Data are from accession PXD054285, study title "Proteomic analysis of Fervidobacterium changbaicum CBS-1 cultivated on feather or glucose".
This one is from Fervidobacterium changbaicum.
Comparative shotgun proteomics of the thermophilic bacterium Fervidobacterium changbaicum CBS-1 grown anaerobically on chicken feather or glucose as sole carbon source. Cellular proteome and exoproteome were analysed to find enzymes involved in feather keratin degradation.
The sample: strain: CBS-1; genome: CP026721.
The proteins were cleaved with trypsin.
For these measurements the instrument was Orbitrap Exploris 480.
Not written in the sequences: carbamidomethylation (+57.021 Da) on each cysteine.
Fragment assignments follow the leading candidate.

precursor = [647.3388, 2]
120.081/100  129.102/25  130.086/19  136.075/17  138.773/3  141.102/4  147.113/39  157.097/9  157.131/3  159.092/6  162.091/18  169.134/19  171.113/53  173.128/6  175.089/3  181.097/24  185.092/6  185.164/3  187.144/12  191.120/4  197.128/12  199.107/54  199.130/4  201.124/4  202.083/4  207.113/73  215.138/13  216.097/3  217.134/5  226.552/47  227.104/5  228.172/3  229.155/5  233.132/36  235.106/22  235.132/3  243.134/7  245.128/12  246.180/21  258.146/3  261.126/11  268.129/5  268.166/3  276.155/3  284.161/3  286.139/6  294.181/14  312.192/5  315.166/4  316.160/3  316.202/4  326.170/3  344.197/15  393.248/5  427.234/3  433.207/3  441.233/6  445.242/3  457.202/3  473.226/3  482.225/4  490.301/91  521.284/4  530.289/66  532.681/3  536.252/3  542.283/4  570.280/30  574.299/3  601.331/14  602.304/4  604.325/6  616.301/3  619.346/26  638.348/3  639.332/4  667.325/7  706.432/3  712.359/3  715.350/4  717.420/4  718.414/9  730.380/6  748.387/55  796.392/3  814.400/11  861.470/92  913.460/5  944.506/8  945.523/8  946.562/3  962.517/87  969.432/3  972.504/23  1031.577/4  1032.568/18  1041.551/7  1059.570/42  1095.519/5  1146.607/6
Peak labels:
| m/z | ion |
|---|---|
| 120.081 | immonium F |
| 129.102 | y(1)-H2O |
| 130.086 | y(1)-NH3 |
| 147.113 | y(1) |
| 157.097 | internal SP-CO |
| 171.113 | internal PT-CO |
| 181.097 | internal PT-H2O |
| 185.092 | internal SP |
| 187.144 | internal TL-CO |
| 197.128 | internal TL-H2O |
| 199.107 | internal PT |
| 207.113 | a(2) |
| 215.138 | internal TL |
| 217.134 | internal PF-CO |
| 227.104 | internal EP |
| 228.172 | y(2)-H2O |
| 229.155 | y(2)-NH3 |
| 235.106 | b(2) |
| 243.134 | internal LE |
| 245.128 | internal PF |
| 246.180 | y(2) |
| 268.129 | internal SPT-H2O |
| 286.139 | internal SPT |
| 294.181 | internal PTL-H2O |
| 312.192 | internal PTL |
| 344.197 | internal PFV |
| 393.248 | y(3) |
| 433.207 | b(4) |
| 441.233 | internal PTLE |
| 473.226 | internal TLEE |
| 490.301 | y(4) |
| 521.284 | y(9)-H2O(2+) |
| 530.289 | y(9)(2+) |
| 570.280 | internal PTLEE |
| 601.331 | y(5)-H2O |
| 619.346 | y(5) |
| 667.325 | internal PTLEEP |
| 730.380 | y(6)-H2O |
| 748.387 | y(6) |
| 861.470 | y(7) |
| 944.506 | y(8)-H2O |
| 962.517 | y(8) |
| 1041.551 | y(9)-H2O |
| 1059.570 | y(9) |
| 1146.607 | y(10) |
Hits:
1. FSPTLEEPFVK (high, 99%)
Modifications: none
Monoisotopic mass: 1292.6653 Da
Mass error: -1.7 ppm
Intensity explained: 75%
Backbone bonds with an ion: 10 of 10
Protein match: Neelaredoxin (CBS1_00150, A0ABX5QUM1)
Peptide ends: one end was not made by the enzyme